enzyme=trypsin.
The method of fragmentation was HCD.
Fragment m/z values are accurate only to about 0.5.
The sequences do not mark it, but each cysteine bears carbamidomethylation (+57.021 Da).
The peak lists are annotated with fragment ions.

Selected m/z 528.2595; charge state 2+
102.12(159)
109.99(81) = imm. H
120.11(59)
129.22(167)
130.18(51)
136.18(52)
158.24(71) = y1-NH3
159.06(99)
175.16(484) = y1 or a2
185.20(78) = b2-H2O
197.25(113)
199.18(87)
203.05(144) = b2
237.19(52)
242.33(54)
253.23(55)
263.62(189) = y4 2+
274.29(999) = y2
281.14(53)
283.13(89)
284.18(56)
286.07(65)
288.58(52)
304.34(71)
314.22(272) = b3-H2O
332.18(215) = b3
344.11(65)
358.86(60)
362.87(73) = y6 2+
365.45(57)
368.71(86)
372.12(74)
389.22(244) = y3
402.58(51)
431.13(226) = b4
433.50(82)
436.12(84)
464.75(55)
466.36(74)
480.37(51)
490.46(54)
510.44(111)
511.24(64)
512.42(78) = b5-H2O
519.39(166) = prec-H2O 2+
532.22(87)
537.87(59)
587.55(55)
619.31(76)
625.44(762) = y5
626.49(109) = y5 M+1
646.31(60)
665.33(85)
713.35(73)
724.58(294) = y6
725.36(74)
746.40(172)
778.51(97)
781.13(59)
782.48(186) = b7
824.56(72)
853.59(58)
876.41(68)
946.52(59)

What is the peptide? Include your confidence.
DSEVVHDVR
Conf.: very strong

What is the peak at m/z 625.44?
For m/z 625.44, the assignment is y5: the last 5 residues (VHDVR), charge 1+.

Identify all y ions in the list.
y2, y3, y4, y5 and y6.

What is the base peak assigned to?
That peak, m/z 274.29, is y2: the last 2 residues (VR), charge 1+.

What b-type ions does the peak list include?
b2, b3, b4 and b7.